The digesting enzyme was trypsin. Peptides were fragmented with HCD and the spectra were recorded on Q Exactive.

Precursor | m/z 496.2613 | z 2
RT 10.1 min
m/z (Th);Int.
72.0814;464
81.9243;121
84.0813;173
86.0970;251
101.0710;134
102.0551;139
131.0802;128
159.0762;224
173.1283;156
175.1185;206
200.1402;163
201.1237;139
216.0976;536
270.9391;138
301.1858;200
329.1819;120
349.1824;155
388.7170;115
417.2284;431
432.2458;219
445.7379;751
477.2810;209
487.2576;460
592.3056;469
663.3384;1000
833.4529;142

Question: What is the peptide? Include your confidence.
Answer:
1) TGGLADKSSR: secure

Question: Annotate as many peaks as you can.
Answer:
- 84.0813: K-NH3 immonium
- 86.0970: L/I immonium
- 131.0802: a2
- 159.0762: b2
- 175.1185: y1
- 216.0976: b3
- 301.1858: a4
- 329.1819: b4
- 349.1824: y3
- 388.7170: y7(2+)
- 417.2284: y8(2+)
- 445.7379: y9(2+)
- 477.2810: y4
- 487.2576: precursor-H2O(2+)
- 592.3056: y5
- 663.3384: y6
- 833.4529: y8

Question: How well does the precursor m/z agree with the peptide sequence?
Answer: The mass error is -1.4 ppm, as the calculated m/z is 496.2620.

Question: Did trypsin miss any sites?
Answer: 1, on the C-terminal side of K7.